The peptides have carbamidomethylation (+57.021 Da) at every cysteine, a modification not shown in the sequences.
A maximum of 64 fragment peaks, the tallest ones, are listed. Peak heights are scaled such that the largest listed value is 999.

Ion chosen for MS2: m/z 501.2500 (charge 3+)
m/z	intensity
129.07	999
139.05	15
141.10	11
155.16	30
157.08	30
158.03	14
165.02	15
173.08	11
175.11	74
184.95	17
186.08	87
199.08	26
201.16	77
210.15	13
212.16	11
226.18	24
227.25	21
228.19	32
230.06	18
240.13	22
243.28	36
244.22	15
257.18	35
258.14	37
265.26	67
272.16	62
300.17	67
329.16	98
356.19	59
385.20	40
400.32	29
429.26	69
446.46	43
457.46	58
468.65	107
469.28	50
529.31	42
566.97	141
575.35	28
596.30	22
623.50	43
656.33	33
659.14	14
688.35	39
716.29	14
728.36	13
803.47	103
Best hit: AGGAISDNATDTPRR
P(correct): 99%
Not ruled out: none close
PTMs: none
Intensity explained: 55%
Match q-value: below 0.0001
From protein: Fatty acid synthase (MSMEI_4637, I7GCU8)
Protein positions: 1209-1223
Taxon: Mycolicibacterium smegmatis
Fragment assignments:
* 129.07 = b2
* 157.08 = y1-H2O
* 175.11 = y1
* 186.08 = b3
* 257.18 = b4
* 265.26 = y4^2
* 429.26 = a6
* 529.31 = y4
* 566.97 = y10^2
* 623.50 = y11^2

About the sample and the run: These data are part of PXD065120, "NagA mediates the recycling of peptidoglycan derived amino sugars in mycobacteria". Organism of origin: Mycolicibacterium smegmatis. Sample conditions: material: whole cells; medium: Middlebrook 7H9; time: mid-exponential phase (OD600 0.8); genotype: nagA deletion mutant. The proteins were cleaved with trypsin. Which instrument? Orbitrap Fusion. Low-resolution MS/MS; allow 0.5 m/z on fragment masses.